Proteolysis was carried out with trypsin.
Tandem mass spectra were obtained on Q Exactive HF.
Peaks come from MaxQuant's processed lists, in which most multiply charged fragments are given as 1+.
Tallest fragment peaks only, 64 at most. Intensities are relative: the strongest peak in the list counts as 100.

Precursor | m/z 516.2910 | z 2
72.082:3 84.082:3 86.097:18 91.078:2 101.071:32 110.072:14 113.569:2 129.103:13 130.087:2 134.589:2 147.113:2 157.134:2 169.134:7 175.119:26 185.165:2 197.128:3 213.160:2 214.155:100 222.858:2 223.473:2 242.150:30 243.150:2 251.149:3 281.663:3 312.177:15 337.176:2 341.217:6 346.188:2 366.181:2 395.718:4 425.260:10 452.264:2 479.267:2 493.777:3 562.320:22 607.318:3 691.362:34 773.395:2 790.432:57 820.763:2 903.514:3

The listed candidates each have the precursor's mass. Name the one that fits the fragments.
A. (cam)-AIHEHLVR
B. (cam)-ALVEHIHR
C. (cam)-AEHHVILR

Option B, (cam)-ALVEHIHR.

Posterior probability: 85%
What each peak is:
214.155 → a2
790.432 → y6
691.362 → y5
101.071 → a1
242.150 → b2
175.119 → y1
562.320 → y4
86.097 → Imm-L/I
312.177 → y2
110.072 → Imm-H
425.260 → y3
341.217 → b3
395.718 → y6 2+
607.318 → b5
281.663 → y4 2+
903.514 → y7
72.082 → Imm-V
251.149 → internal HI
452.264 → y7 2+
185.165 → internal LV-CO
346.188 → y5 2+
773.395 → y6-NH3
337.176 → y5-H2O 2+
213.160 → internal LV